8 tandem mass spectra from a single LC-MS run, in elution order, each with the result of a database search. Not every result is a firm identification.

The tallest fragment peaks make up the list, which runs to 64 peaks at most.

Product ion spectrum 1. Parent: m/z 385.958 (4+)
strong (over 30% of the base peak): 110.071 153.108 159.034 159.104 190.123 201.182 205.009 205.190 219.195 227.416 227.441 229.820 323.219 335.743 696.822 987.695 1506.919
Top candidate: unassigned
Observed mass: 1539.803 Da

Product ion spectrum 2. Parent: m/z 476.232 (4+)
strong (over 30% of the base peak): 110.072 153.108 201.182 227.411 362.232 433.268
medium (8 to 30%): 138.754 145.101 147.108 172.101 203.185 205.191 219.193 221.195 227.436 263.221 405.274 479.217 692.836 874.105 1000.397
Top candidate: unknown
Observed mass: 1900.899 Da

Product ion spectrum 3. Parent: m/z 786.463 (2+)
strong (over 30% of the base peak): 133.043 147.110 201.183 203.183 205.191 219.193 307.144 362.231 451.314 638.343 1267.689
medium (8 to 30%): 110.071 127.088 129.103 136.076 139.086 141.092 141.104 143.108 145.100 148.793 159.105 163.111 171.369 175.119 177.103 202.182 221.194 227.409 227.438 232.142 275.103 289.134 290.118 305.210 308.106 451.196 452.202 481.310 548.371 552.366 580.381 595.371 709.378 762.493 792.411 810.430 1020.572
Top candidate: [iTRAQ8plex]-GFEATPLTK[iTRAQ8plex] (85%)
Protein's organism: Capra hircus | Observed mass: 1570.911 Da
Ion assignments: [(305.210, "whole tag"), (362.231, "b1"), (451.314, "y1"), (481.310, "a2"), (552.366, "y2"), (638.343, "b3"), (709.378, "b4"), (762.493, "y4"), (792.411, "b5-H2O"), (810.430, "b5"), (1020.572, "b7")]

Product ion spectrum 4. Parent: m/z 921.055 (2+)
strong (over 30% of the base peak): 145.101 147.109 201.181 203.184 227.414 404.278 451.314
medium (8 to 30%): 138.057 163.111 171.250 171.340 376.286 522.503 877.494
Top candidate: unidentified
Observed mass: 1840.095 Da

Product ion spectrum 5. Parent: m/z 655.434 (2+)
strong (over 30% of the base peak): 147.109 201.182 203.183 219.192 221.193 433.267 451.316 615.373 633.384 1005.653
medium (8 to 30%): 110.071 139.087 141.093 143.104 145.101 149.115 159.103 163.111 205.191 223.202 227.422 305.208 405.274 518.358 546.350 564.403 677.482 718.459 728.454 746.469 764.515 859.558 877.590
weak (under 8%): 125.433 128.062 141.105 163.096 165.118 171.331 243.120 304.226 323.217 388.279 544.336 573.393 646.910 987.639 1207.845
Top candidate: [iTRAQ8plex]-AGVTLLK[iTRAQ8plex] (25%)
Observed mass: 1308.853 Da
Ion assignments: [(305.208, "whole tag"), (405.274, "a2"), (433.267, "b2"), (451.316, "y1"), (564.403, "y2"), (615.373, "b4-H2O"), (633.384, "b4"), (646.910, "precursor-NH3^2"), (677.482, "y3"), (728.454, "b5-H2O"), (746.469, "b5"), (859.558, "b6"), (877.590, "y5")]

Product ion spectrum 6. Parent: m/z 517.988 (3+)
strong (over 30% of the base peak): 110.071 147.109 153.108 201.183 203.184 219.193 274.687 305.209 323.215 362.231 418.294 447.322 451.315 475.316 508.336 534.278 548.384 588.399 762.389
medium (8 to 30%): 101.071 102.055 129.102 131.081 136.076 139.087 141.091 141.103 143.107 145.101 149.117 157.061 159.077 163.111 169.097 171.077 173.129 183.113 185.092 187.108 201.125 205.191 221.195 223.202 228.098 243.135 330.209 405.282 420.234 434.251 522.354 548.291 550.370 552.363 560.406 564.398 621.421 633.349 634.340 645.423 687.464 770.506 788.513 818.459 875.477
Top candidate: [iTRAQ8plex]-DNVELILK[iTRAQ8plex] (90%)
Observed mass: 1550.942 Da
Ion assignments: [(102.055, "imm E"), (305.209, "whole tag"), (420.234, "b1"), (451.315, "y1"), (534.278, "b2"), (564.398, "y2"), (633.349, "b3"), (762.389, "b4"), (875.477, "b5")]

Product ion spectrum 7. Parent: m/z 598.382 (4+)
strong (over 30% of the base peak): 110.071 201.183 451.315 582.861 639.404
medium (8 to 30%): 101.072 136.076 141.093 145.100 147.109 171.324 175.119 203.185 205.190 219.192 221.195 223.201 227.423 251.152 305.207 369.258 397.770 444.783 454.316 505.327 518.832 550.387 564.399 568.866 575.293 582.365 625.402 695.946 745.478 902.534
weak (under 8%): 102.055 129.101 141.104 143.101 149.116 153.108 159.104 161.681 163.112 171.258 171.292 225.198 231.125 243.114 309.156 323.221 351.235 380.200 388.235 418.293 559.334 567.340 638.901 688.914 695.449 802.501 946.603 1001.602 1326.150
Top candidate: no reliable match
Observed mass: 2389.499 Da

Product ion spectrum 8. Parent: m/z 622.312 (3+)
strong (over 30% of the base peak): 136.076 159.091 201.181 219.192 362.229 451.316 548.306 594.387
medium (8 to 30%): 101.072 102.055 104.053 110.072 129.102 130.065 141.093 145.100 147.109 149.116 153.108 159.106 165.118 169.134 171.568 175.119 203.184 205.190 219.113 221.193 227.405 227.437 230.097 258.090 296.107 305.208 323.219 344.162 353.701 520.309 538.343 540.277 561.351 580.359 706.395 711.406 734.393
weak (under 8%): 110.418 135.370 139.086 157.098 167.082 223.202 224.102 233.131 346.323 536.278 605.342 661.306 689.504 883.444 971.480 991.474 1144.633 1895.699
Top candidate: [iTRAQ8plex]-GWWPC[Carbamidomethyl]YMEK[iTRAQ8plex] (90%)
Observed mass: 1863.914 Da
Ion assignments: [(102.055, "imm E"), (104.053, "imm M"), (136.076, "imm Y"), (159.091, "imm W"), (362.229, "b1"), (451.316, "y1"), (520.309, "a2"), (548.306, "b2"), (580.359, "y2"), (706.395, "a3"), (711.406, "y3"), (734.393, "b3"), (991.474, "b5")]

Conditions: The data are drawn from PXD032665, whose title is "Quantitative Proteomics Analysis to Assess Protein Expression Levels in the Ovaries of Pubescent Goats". The sample is from Capra hircus. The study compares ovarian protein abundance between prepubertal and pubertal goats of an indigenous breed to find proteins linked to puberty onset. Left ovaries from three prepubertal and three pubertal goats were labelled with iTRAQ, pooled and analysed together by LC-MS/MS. The sample: strain: Anhui white goat; material: ovary; itraq mix: prepubertal and pubertal ovaries. Digestion protease: trypsin. Spectrometer: Q Exactive HF.